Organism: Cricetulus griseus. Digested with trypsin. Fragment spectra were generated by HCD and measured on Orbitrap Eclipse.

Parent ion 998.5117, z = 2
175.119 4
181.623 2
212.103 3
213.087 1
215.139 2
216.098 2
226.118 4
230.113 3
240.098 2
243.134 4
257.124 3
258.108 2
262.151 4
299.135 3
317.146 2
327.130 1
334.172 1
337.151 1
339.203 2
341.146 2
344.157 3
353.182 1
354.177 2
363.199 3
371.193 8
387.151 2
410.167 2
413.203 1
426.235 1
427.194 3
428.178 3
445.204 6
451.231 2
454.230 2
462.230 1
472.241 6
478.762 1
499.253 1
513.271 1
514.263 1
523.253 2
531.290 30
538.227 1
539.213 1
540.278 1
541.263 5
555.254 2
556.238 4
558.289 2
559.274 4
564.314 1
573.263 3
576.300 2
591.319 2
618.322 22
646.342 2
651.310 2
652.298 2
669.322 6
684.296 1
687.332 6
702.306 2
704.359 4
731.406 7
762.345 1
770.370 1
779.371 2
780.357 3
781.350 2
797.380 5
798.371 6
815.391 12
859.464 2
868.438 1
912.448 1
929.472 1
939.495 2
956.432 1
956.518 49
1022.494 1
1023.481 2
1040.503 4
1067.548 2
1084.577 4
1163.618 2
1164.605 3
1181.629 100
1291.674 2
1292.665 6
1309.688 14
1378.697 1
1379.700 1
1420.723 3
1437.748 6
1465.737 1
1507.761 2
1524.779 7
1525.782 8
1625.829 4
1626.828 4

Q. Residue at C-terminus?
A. Arginine, symbol R.

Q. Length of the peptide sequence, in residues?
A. Peptide length = 18 residues.

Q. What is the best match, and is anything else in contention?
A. LEQTSQQPQPQLSPATSR, 0.99

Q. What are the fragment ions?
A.
175.119 y1
262.151 y2
363.199 y3
531.290 y5
618.322 y6
731.406 y7
859.464 y8
956.518 y9
478.762 y9²⁺
1084.577 y10
1181.629 y11
591.319 y11²⁺
1309.688 y12
1437.748 y13
1524.779 y14
1625.829 y15
243.134 b2
371.193 b3
472.241 b4
559.274 b5
687.332 b6
815.391 b7
912.448 b8
1040.503 b9
1378.697 b12
1465.737 b13
514.263 y5-NH3
939.495 y9-NH3
1067.548 y10-NH3
1163.618 y11-H2O
1164.605 y11-NH3
1291.674 y12-H2O
1292.665 y12-NH3
646.342 y12-H2O²⁺
1420.723 y13-NH3
1507.761 y14-NH3
868.438 y16-H2O²⁺
353.182 b3-H2O
454.230 b4-H2O
541.263 b5-H2O
669.322 b6-H2O
797.380 b7-H2O
798.371 b7-NH3
1022.494 b9-H2O
1023.481 b9-NH3
215.139 a2
212.103 int QT-H2O
216.098 int SQ
226.118 int QP
230.113 int QT
240.098 int EQ-H2O
257.124 int QQ
258.108 int EQ
299.135 int QTS-H2O
317.146 int QTS
339.203 int PQL
344.157 int SQQ
354.177 int QQP
426.235 int PQLS
445.204 int QTSQ
451.231 int QPQP
564.314 int PQPQL
1379.700 b12 iso1
1525.782 y14 iso1
1626.828 y15 iso1

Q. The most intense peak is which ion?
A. The ion y11 gives the peak at m/z 1181.629; it corresponds to the last 11 residues (PQPQLSPATSR), charge 1+.

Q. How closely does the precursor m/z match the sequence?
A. The theoretical value, m/z 998.5083, yields a relative error of +3.4 ppm.

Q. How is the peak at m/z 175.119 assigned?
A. Peak at m/z 175.119, assigned y1: the last residue (R), charge 1+.